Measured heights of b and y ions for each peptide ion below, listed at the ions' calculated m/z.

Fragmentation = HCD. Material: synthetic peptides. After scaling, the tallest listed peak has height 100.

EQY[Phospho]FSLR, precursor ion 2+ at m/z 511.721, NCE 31
375.235  100 [y3]
765.333  95 [y5]
522.303  83 [y4]
175.119  43 [y1]
288.203  28 [y2]
258.108  5 [b2]
447.199  2 [y6^2]
893.392  1 [y6]

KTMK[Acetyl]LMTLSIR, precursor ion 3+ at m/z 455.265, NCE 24
589.367  100 [y5]
644.380  65 [b5]
375.235  49 [y3]
488.319  44 [y4]
531.296  42 [b4]
720.407  21 [y6]
775.420  18 [b6]
438.738  11 [b7^2]
876.468  9 [b7]
322.694  7 [b5^2]
175.119  5 [y1]
288.203  5 [y2]
295.187  5 [y5^2]
266.152  4 [b4^2]
244.663  2 [y4^2]
360.707  2 [y6^2]
833.491  2 [y7]

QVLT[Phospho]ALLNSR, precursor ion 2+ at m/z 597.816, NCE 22
489.278  100 [y4]
602.362  62 [y5]
967.497  57 [y8]
376.194  55 [y3]
228.134  43 [b2]
854.413  39 [y7]
341.218  27 [b3]
484.252  24 [y8^2]
673.399  22 [y6]
262.151  21 [y2]
593.269  21 [b5]
706.354  16 [b6]
175.119  10 [y1]

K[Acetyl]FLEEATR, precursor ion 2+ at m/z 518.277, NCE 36
718.373  100 [y6]
865.441  49 [y7]
605.289  41 [y5]
476.246  23 [y4]
318.181  19 [b2]
347.204  14 [y3]
175.119  9 [y1]
431.265  8 [b3]
276.167  3 [y2]

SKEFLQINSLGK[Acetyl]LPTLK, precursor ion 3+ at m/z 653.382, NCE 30
798.508  100 [y7]
458.297  47 [y4]
571.381  20 [y5]
733.388  19 [b6]
998.624  19 [y9]
911.592  17 [y8]
846.472  13 [b7]
1112.667  12 [y10]
605.329  11 [b5]
741.487  11 [y6]
1047.547  11 [b9]
524.277  9 [b9^2]
216.134  7 [b2]
492.245  6 [b4]
960.515  6 [b8]
147.113  5 [y1]
456.300  5 [y8^2]
260.197  4 [y2]
367.198  4 [b6^2]
399.758  4 [y7^2]
345.177  3 [b3]
361.245  3 [y3]
371.247  3 [y6^2]
423.740  2 [b7^2]
480.761  2 [b8^2]
1160.631  2 [b10]
1217.652  2 [b11]
1225.751  2 [y11]
499.816  1 [y9^2]
1387.758  1 [b12]